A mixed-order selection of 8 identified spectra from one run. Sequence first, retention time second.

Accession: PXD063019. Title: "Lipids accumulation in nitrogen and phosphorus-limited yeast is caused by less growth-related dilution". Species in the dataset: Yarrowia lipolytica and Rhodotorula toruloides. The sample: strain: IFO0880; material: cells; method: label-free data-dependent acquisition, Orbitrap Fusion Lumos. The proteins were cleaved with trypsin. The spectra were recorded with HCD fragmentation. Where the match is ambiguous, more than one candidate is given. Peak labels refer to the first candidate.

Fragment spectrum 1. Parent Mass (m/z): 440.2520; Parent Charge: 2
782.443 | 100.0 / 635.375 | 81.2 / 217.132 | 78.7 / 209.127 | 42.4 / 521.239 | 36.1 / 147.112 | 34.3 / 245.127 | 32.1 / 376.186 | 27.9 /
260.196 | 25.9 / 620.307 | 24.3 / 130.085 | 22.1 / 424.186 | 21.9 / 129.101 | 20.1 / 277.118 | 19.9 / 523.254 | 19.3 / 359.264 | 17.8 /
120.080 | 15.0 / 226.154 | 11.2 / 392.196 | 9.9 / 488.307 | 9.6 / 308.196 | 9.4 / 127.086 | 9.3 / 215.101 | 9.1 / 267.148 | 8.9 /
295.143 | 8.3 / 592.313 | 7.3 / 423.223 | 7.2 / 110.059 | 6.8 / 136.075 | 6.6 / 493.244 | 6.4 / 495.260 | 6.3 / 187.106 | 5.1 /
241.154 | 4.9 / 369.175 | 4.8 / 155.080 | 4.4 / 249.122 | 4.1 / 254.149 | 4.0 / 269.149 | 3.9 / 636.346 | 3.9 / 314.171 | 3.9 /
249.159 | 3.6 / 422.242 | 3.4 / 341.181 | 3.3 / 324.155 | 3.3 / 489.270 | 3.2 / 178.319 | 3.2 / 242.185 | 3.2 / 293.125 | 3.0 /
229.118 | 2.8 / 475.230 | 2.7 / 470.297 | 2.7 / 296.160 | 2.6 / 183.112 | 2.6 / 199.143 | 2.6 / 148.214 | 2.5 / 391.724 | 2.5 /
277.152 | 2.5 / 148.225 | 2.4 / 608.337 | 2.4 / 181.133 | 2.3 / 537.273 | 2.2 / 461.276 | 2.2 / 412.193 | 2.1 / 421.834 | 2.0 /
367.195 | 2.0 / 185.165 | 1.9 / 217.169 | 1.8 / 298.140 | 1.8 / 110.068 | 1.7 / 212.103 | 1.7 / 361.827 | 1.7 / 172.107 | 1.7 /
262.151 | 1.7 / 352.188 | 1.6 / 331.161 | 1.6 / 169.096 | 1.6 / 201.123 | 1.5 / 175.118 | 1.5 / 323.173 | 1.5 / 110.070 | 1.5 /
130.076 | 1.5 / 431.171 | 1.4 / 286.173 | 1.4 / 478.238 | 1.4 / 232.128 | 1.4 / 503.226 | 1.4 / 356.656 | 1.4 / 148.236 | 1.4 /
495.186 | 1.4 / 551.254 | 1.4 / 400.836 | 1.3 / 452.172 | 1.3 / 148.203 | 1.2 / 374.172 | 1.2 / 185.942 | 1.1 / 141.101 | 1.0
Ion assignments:
120.080 → imm(F)
129.101 → y1-H2O+
130.085 → y1-NH3+
147.112 → y1+
201.123 → EV-CO internal
217.132 → a2+
229.118 → EV internal
242.185 → y2-H2O+
245.127 → b2+
249.122 → FE-CO internal
260.196 → y2+
267.148 → FF-CO internal
277.118 → FE internal
295.143 → FF internal
359.264 → y3+
376.186 → FEV internal
391.724 → y6++
392.196 → b3+
424.186 → FFE internal
470.297 → y4-H2O+
488.307 → y4+
489.270 → FEVI internal
493.244 → a4+
503.226 → b4-H2O+
521.239 → b4+
523.254 → FFEV internal
592.313 → a5+
620.307 → b5+
635.375 → y5+
782.443 → y6+
Proposed sequence: PFFEVIK
Match confidence: 99%
Eluted at 69.2 min

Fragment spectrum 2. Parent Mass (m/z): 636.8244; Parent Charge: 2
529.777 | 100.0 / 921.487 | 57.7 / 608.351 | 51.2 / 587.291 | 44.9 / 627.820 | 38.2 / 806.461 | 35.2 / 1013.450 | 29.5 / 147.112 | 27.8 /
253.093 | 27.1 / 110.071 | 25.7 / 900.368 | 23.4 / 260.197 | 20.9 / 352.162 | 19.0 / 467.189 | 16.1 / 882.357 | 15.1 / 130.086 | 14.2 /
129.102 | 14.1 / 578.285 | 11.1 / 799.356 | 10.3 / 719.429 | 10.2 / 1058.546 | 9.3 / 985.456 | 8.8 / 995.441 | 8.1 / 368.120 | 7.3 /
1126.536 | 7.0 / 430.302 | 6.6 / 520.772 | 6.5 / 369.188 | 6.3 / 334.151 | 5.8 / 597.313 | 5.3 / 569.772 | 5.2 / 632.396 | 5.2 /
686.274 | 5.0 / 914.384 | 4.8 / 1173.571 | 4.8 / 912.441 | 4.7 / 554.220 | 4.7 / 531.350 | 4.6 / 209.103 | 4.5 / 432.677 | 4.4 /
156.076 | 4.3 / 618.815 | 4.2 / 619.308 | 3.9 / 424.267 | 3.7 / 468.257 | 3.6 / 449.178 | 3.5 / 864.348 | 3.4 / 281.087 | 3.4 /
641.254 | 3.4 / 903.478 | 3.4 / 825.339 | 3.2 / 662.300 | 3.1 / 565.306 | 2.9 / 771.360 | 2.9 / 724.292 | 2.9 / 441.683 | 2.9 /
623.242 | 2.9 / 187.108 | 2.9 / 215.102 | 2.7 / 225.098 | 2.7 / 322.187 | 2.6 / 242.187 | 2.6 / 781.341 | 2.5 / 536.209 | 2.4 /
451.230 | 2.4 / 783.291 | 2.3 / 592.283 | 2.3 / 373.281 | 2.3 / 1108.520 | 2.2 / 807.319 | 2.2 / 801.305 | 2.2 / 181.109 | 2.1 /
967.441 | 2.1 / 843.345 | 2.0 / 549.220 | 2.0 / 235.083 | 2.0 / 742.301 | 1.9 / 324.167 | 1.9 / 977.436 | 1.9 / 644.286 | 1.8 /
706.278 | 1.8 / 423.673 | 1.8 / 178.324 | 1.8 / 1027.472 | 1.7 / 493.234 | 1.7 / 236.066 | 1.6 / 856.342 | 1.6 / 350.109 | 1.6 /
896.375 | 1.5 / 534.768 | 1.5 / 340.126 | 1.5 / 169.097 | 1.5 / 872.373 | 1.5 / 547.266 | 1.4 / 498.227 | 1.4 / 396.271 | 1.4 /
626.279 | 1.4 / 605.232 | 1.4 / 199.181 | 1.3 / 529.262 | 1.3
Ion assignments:
110.071 → imm(H)
129.102 → y1-H2O+
130.086 → y1-NH3+
147.112 → y1+
187.108 → a2+
215.102 → b2+
225.098 → DH-CO internal
242.187 → y2-H2O+
253.093 → DH internal
260.197 → y2+
324.167 → a3+
334.151 → b3-H2O+
340.126 → HDS internal
352.162 → b3+
368.120 → DHD internal
373.281 → y3+
430.302 → y4+
441.683 → b9-H2O++
449.178 → b4-H2O+
467.189 → b4+
498.227 → b10-H2O++
520.772 → y10-H2O++
529.777 → y10++
531.350 → y5+
536.209 → b5-H2O+
554.220 → b5+
578.285 → y11-H2O++
587.291 → y11++
623.242 → b6-H2O+
627.820 → precursor-H2O++
632.396 → y6+
641.254 → b6+
719.429 → y7+
724.292 → b7-H2O+
742.301 → b7+
806.461 → y8+
825.339 → b8-H2O+
843.345 → b8+
872.373 → a9+
882.357 → b9-H2O+
900.368 → b9+
903.478 → y9-H2O+
921.487 → y9+
985.456 → a10+
995.441 → b10-H2O+
1013.450 → b10+
1058.546 → y10+
1108.520 → b11-H2O+
1126.536 → b11+
1173.571 → y11+
Proposed sequence: VDHDSSTTGLIK
Match confidence: 99%
Eluted at 30.2 min

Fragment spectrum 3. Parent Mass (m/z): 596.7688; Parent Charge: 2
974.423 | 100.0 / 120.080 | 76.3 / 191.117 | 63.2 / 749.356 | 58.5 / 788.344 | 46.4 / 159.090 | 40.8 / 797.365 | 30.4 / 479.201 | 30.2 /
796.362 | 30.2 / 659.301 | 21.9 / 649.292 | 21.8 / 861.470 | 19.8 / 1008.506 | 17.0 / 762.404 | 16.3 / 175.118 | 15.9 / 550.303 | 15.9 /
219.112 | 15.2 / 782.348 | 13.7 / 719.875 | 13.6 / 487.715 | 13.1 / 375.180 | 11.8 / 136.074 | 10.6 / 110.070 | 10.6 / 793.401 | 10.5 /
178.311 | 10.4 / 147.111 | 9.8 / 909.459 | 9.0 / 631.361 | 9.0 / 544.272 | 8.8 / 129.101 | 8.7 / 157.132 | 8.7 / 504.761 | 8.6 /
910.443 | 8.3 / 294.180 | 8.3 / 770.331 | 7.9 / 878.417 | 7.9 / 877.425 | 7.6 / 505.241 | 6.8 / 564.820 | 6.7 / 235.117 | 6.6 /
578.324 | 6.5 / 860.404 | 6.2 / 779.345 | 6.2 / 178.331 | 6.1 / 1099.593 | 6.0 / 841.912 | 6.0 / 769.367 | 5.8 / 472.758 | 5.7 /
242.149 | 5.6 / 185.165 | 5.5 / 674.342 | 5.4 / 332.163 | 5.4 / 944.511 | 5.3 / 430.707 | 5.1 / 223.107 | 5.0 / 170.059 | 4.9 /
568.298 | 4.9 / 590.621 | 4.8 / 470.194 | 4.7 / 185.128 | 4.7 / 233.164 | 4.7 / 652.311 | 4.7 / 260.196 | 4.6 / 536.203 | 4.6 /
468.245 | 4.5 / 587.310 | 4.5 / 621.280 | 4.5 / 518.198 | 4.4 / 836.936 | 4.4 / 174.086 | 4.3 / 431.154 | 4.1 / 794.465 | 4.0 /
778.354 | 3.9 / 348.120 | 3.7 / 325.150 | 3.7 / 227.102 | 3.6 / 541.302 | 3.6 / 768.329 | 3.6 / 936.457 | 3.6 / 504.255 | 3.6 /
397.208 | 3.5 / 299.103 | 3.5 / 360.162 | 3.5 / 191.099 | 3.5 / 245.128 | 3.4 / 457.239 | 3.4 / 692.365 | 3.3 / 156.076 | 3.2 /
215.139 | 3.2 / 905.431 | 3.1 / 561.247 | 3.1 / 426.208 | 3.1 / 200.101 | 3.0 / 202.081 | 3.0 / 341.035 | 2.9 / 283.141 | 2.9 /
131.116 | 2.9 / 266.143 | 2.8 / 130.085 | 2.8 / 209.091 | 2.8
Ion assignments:
120.080 → imm(F)
129.101 → y1-H2O+
130.085 → y1-NH3+
136.074 → imm(Y)
147.111 → y1+
159.090 → imm(W)
191.117 → a2+
219.112 → b2+
294.180 → y2+
431.154 → WED internal
457.239 → y3+
479.201 → y7-NH3++
487.715 → y7++
544.272 → y4+
561.247 → y8++
659.301 → y5+
770.331 → y6-H2O+
788.344 → y6+
974.423 → y7+
Proposed sequence: AFWEDSYFK
Match confidence: 99%
Eluted at 67.1 min

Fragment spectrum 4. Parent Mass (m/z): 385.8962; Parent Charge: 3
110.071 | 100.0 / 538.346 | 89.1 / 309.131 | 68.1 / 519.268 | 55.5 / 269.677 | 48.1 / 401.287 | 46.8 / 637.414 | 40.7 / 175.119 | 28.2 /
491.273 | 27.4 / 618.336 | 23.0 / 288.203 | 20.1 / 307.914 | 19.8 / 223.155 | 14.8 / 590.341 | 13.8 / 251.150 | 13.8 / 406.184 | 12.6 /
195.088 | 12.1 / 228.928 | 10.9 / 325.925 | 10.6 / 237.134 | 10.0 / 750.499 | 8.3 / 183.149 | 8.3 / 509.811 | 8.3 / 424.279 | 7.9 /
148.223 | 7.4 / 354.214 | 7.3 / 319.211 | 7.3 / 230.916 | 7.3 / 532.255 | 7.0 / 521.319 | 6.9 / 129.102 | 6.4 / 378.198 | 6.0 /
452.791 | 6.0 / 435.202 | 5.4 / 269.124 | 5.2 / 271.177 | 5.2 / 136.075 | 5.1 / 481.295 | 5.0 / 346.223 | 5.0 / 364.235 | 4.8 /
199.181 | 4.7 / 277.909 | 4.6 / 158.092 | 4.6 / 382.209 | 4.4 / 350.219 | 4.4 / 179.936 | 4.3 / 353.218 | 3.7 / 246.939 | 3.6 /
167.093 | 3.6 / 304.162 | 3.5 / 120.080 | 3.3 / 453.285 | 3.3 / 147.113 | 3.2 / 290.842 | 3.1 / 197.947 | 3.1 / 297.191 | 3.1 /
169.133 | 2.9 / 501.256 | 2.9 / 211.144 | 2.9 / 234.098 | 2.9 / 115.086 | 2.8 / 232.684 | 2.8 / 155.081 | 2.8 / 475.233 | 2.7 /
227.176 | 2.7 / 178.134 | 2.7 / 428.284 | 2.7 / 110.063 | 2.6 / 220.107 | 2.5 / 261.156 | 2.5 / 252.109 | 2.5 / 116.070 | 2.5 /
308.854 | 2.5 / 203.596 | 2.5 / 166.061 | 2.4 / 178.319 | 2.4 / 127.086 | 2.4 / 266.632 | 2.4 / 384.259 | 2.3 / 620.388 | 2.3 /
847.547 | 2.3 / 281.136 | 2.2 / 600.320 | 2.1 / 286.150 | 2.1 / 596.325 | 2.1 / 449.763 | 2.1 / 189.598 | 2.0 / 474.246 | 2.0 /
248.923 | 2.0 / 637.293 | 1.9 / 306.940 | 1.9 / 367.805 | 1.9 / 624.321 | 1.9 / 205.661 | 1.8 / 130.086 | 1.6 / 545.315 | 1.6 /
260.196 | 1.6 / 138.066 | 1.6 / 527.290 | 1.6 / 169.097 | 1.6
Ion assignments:
110.071 → imm(H)
127.086 → GP-CO internal
155.081 → GP internal
158.092 → y1-NH3+
167.093 → a2+
175.119 → y1+
183.149 → PI-CO internal
195.088 → b2+
199.181 → II-CO internal
203.596 → b5++
211.144 → PI internal
223.155 → HI-CO internal
227.176 → II internal
234.098 → b3-H2O+
237.134 → VH internal
251.150 → HI internal
252.109 → b3+
269.124 → GGGP internal
269.677 → y4++
271.177 → y2-NH3+
281.136 → a4+
288.203 → y2+
309.131 → b4+
319.211 → y5++
350.219 → IVH internal
364.235 → HII internal
378.198 → b8++
384.259 → y3-NH3+
401.287 → y3+
406.184 → b5+
424.279 → y7++
452.791 → y8++
491.273 → a6+
501.256 → b6-H2O+
509.811 → y10++
519.268 → b6+
521.319 → y4-NH3+
538.346 → y4+
590.341 → a7+
600.320 → b7-H2O+
618.336 → b7+
620.388 → y5-NH3+
637.414 → y5+
750.499 → y6+
847.547 → y7+
Proposed sequence: HGGGPIVHIIR
Match confidence: 99%
Eluted at 38.8 min

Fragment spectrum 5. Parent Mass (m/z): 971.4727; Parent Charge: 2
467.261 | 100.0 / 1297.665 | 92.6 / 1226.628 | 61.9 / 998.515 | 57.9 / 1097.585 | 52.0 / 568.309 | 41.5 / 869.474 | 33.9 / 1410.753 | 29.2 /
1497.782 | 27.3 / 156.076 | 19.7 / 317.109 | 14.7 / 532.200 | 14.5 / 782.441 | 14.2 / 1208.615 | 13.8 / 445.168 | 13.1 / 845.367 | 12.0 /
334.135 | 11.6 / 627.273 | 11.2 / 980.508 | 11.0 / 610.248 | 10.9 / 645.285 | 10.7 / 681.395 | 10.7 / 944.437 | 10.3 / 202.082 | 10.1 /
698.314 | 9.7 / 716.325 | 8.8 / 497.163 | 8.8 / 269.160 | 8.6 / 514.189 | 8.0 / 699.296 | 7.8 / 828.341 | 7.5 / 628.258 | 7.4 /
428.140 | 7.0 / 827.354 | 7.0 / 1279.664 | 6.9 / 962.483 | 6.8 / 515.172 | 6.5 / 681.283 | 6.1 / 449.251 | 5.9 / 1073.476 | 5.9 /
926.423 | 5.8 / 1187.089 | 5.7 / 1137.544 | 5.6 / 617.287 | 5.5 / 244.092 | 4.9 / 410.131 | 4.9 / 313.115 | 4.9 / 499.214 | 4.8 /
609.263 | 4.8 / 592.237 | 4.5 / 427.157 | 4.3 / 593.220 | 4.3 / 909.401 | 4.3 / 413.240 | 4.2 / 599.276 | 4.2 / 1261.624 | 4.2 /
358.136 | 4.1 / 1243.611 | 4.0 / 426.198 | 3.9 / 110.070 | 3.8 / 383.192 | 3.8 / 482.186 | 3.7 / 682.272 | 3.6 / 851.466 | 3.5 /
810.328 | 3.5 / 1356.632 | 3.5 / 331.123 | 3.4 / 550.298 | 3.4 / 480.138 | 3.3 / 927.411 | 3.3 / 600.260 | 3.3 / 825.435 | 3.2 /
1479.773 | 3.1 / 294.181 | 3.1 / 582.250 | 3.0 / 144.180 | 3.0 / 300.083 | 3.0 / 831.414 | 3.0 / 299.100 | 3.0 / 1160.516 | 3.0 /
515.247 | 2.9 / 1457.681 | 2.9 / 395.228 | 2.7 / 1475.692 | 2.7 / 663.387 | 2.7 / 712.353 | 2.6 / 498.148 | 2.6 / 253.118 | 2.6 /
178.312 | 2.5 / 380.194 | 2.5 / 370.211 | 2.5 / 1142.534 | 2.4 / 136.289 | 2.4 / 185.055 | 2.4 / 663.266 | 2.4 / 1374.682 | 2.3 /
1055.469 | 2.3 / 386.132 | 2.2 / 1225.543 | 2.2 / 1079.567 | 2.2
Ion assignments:
110.070 → imm(H)
156.076 → y1+
185.055 → b2-NH3+
202.082 → b2+
244.092 → DQ internal
269.160 → y2+
299.100 → b3-H2O+
300.083 → b3-NH3+
313.115 → DQS-H2O internal
317.109 → b3+
331.123 → DQS internal
358.136 → NDQ internal
370.211 → y3+
413.240 → LAEV internal
427.157 → b4-H2O+
428.140 → b4-NH3+
445.168 → b4+
449.251 → y4-H2O+
467.261 → y4+
514.189 → b5-H2O+
515.172 → b5-NH3+
532.200 → b5+
550.298 → y5-H2O+
568.309 → y5+
617.287 → a6+
627.273 → b6-H2O+
628.258 → b6-NH3+
645.285 → b6+
663.387 → y6-H2O+
681.395 → y6+
698.314 → b7-H2O+
699.296 → b7-NH3+
716.325 → b7+
782.441 → y7+
827.354 → b8-H2O+
828.341 → b8-NH3+
845.367 → b8+
851.466 → y8-H2O+
869.474 → y8+
926.423 → b9-H2O+
927.411 → b9-NH3+
944.437 → b9+
980.508 → y9-H2O+
998.515 → y9+
1055.469 → b10-H2O+
1073.476 → b10+
1079.567 → y10-H2O+
1097.585 → y10+
1160.516 → b11+
1208.615 → y11-H2O+
1226.628 → y11+
1279.664 → y12-H2O+
1297.665 → y12+
1356.632 → b13-H2O+
1410.753 → y13+
1457.681 → b14-H2O+
1475.692 → b14+
1479.773 → y14-H2O+
1497.782 → y14+
Proposed sequence: SNDQSLAEVESTLTPTLH
Match confidence: 99%
Eluted at 73.1 min

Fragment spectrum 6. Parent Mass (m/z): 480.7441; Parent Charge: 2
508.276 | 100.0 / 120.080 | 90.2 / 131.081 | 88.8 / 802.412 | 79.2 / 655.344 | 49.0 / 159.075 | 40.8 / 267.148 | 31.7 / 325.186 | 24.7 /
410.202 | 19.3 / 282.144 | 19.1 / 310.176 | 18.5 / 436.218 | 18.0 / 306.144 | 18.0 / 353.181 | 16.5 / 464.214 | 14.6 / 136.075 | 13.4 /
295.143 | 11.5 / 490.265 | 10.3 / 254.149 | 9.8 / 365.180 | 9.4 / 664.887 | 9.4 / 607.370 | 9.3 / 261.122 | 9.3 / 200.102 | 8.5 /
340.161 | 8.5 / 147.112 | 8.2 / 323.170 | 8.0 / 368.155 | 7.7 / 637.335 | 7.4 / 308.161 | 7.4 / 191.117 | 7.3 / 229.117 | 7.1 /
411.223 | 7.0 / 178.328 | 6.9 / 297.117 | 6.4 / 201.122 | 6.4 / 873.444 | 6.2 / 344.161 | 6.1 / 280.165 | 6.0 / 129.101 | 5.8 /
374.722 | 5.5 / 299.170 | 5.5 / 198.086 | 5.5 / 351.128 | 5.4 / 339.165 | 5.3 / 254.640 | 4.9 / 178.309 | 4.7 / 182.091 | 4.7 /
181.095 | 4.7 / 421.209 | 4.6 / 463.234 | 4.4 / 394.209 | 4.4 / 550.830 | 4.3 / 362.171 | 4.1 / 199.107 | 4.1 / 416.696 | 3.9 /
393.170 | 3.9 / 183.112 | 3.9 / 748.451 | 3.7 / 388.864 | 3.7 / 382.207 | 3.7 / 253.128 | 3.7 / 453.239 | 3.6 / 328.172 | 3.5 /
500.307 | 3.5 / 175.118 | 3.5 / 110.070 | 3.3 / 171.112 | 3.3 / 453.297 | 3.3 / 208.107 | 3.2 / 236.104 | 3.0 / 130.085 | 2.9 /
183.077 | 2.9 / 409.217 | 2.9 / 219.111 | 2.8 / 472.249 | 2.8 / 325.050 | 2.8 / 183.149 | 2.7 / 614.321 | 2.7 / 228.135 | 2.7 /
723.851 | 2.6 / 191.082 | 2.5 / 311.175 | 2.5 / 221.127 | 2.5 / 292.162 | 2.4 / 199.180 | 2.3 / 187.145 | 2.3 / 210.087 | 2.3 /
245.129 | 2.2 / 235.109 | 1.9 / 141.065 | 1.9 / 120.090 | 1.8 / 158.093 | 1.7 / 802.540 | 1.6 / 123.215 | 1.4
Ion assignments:
120.080 → imm(F)
129.101 → y1-H2O+
130.085 → y1-NH3+
131.081 → a2+
136.075 → imm(Y)
141.065 → b2-H2O+
147.112 → y1+
159.075 → b2+
171.112 → PT-CO internal
181.095 → PT-H2O internal
191.117 → AF-CO internal
199.107 → PT internal
219.111 → AF internal
245.129 → FP internal
254.640 → y4++
267.148 → FF-CO internal
295.143 → FF internal
306.144 → b3+
310.176 → y2+
328.172 → y5++
344.161 → PTY-H2O internal
362.171 → PTY internal
411.223 → y3+
463.234 → AFFP internal
490.265 → y4-H2O+
508.276 → y4+
637.335 → y5-H2O+
655.344 → y5+
802.412 → y6+
873.444 → y7+
Proposed sequence: SAFFPTYK
Match confidence: 99%
Eluted at 52.5 min

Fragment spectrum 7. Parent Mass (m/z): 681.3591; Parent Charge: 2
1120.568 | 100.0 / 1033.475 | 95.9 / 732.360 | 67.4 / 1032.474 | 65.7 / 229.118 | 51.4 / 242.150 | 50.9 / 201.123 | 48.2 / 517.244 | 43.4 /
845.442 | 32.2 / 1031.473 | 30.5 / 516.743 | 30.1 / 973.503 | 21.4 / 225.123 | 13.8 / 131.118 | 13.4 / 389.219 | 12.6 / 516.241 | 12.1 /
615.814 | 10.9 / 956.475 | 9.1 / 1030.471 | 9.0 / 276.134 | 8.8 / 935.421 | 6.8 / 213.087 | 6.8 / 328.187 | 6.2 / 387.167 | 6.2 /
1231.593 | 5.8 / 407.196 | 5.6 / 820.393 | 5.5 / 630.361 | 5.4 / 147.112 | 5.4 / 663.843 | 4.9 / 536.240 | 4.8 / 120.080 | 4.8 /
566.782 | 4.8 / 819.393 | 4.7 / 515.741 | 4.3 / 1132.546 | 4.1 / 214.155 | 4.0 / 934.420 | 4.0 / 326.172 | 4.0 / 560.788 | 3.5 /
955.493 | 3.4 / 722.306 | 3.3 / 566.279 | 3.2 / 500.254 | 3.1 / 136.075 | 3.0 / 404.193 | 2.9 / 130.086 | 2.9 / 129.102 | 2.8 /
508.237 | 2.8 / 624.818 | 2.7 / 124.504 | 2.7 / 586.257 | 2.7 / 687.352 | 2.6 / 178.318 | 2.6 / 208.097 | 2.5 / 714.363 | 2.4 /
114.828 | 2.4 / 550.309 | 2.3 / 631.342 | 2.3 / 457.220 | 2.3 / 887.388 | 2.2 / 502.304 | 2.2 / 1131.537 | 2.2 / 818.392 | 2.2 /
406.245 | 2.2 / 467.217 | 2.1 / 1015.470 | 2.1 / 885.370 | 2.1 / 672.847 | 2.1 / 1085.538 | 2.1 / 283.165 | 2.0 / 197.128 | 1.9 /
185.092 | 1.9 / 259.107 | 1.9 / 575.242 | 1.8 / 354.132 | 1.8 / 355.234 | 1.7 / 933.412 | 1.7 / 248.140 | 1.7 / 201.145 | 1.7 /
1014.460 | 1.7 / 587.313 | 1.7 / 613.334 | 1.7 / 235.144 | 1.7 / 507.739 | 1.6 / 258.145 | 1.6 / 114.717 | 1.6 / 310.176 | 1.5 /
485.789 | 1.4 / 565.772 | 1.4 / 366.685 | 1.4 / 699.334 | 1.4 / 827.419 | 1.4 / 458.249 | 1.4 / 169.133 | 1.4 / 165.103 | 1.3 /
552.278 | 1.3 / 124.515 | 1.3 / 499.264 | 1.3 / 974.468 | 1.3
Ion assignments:
120.080 → imm(F)
129.102 → y1-H2O+
130.086 → y1-NH3+
147.112 → y1+
169.133 → PV-CO internal
197.128 → PV internal
201.123 → VE-CO internal
214.155 → a2+
225.123 → b2-NH3+
229.118 → VE internal
242.150 → b2+
248.140 → QF-CO internal
258.145 → y2-H2O+
276.134 → QF internal
326.172 → PVE internal
366.685 → y6++
389.219 → b3+
404.193 → QFQ internal
407.196 → y3+
499.264 → b4-H2O+
500.254 → b4-NH3+
536.240 → y4+
552.278 → y9-NH3++
560.788 → y9++
586.257 → PVEME internal
613.334 → b5-NH3+
615.814 → y10-H2O++
624.818 → y10++
630.361 → b5+
672.847 → precursor-NH3++
732.360 → y6+
845.442 → y7+
955.493 → y8-H2O+
956.475 → y8-NH3+
973.503 → y8+
1120.568 → y9+
1231.593 → y10-NH3+
Proposed sequence: LQFQLPVEMEK
Match confidence: 99%
Eluted at 75.5 min

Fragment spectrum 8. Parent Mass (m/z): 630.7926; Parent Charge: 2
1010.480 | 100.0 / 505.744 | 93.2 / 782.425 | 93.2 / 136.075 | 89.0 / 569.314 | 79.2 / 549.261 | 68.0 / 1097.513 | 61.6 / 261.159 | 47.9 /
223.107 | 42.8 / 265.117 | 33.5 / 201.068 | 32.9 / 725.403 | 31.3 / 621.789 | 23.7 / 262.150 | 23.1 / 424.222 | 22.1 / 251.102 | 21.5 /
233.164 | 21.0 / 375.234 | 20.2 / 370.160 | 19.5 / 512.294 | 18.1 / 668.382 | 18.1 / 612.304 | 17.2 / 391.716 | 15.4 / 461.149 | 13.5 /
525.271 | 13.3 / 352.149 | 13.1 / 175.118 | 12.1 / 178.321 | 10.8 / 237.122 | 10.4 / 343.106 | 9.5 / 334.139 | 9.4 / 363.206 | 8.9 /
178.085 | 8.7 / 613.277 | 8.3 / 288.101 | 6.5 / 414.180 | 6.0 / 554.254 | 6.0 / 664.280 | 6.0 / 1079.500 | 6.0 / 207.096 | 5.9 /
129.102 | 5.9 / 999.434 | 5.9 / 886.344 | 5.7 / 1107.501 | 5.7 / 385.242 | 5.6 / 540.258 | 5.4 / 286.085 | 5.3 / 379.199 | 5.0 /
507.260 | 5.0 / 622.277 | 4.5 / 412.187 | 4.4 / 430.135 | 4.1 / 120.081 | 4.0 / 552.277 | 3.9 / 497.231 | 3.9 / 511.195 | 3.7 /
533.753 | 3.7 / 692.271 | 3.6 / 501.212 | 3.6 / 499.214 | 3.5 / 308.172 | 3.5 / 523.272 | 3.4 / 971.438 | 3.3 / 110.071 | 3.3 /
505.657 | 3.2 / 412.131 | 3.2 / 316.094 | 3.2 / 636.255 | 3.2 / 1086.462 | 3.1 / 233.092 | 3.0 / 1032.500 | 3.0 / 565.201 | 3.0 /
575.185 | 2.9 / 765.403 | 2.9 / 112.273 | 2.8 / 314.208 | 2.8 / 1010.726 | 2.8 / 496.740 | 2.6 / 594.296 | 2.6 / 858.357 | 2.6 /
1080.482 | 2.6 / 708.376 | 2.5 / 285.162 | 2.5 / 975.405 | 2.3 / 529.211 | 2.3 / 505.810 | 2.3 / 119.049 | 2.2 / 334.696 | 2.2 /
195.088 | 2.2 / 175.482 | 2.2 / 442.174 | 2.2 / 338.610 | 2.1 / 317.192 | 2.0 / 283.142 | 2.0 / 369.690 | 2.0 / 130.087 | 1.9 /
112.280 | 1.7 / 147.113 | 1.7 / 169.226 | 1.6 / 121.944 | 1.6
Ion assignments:
110.071 → imm(H)
136.075 → imm(Y)
175.118 → y1+
195.088 → GH internal
223.107 → a2+
233.092 → b2-H2O+
251.102 → b2+
262.150 → y2+
285.162 → y5++
286.085 → C(+125.05)G internal
288.101 → SC(+125.05)-CO internal
308.172 → GHL internal
316.094 → SC(+125.05) internal
334.696 → y6++
343.106 → C(+125.05)GG internal
363.206 → y7++
375.234 → y3+
391.716 → y8++
430.135 → SC(+125.05)GG internal
442.174 → C(+125.05)GGV internal
461.149 → b3-H2O+
496.740 → y9-H2O++
497.231 → y9-NH3++
505.744 → y9++
512.294 → y4+
540.258 → y10-H2O++
549.261 → y10++
569.314 → y5+
575.185 → b5-H2O+
621.789 → precursor-H2O++
622.277 → precursor-NH3++
668.382 → y6+
692.271 → b6+
708.376 → y7-NH3+
725.403 → y7+
765.403 → y8-NH3+
782.425 → y8+
858.357 → a8+
886.344 → b8+
971.438 → a9+
999.434 → b9+
1010.480 → y9+
1079.500 → y10-H2O+
1080.482 → y10-NH3+
1086.462 → b10+
1097.513 → y10+
Proposed sequence: YSC(+125.05)GGVGHLSR
Match confidence: 99%
Eluted at 46.0 min